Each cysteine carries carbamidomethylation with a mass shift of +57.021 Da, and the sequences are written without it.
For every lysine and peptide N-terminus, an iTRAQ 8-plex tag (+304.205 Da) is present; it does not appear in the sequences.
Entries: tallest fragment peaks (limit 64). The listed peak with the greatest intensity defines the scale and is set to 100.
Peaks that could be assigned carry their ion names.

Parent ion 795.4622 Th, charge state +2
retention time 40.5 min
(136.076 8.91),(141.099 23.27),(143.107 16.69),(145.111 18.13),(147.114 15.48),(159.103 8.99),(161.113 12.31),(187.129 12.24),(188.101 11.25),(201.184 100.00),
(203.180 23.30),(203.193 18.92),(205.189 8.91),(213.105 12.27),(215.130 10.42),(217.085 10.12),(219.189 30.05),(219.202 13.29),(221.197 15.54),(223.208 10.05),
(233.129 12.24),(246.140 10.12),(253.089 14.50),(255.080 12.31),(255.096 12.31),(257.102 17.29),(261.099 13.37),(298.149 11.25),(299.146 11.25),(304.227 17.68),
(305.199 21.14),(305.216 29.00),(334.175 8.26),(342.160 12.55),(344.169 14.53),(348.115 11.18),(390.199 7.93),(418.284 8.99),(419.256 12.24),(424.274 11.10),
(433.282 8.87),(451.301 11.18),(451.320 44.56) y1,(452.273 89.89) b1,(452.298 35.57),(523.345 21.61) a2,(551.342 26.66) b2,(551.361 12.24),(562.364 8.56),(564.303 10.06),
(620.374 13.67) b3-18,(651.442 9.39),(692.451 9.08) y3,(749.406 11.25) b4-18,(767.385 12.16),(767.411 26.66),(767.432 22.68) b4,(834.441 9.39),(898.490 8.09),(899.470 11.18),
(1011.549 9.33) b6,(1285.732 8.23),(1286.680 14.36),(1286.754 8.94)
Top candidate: FVSEMLQK
Match confidence: confident
Other possibilities: none found
Formula: C58[13C]14H120N16[15N]2O19S | Calculated monoisotopic mass: 1588.9108 Da | Matched intensity: 23% | Protein: Guanine deaminase (Gda, Q9WTT6) | Protein positions: 194-201 | Taxon: Rattus norvegicus | Observed mass: 1588.910 Da

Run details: Species of origin: Rattus norvegicus. Sample conditions: strain: Sprague-Dawley; material: whole brain tissue; time: 24 h after surgery; mixed groups: cecal ligation and puncture sepsis and sham surgery. The protease here was trypsin. MS/MS acquired on TripleTOF 5600.